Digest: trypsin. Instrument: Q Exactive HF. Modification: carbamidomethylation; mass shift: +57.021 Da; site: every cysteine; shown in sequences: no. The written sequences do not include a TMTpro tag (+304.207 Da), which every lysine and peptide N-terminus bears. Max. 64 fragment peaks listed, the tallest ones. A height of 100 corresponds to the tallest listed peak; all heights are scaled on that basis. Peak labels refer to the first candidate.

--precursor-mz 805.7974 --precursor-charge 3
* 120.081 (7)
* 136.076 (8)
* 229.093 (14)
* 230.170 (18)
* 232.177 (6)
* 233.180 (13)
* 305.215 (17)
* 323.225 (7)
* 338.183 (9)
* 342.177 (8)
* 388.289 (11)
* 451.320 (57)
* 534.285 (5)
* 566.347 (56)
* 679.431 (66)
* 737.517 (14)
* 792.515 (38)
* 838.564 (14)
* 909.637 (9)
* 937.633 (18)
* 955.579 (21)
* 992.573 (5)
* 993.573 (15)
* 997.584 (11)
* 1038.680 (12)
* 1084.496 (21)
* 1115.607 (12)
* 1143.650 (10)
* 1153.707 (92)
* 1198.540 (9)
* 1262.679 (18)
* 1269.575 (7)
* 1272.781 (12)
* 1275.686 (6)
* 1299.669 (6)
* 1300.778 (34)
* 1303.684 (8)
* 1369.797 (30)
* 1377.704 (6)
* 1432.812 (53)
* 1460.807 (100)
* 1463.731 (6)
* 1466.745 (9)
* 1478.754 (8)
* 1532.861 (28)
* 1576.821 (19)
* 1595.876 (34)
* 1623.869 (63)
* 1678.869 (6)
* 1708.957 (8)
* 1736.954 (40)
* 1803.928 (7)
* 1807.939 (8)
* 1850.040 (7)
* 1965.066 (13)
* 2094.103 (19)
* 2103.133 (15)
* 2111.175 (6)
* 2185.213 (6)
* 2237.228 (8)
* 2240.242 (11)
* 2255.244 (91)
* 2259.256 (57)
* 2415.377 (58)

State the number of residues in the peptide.
Length: 12 residues.

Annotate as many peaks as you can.
451.320 -> y1, 566.347 -> y2, 679.431 -> y3, 792.515 -> y4, 955.579 -> y5, 1115.607 -> y6, 1262.679 -> y7, 1377.704 -> y8, 1478.754 -> y9, 1678.869 -> y11, 737.517 -> b1, 838.564 -> b2, 937.633 -> b3, 1038.680 -> b4, 1153.707 -> b5, 1300.778 -> b6, 1460.807 -> b7, 1623.869 -> b8, 1736.954 -> b9, 1850.040 -> b10, 1965.066 -> b11, 909.637 -> a3, 1272.781 -> a6, 1432.812 -> a7, 1595.876 -> a8, 1708.957 -> a9, 2415.377 -> precursor, 120.081 -> immonium F, 136.076 -> immonium Y, 305.215 -> intact tag

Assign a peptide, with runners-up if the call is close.
1. KTVTDFCYLLDK: very high, 99%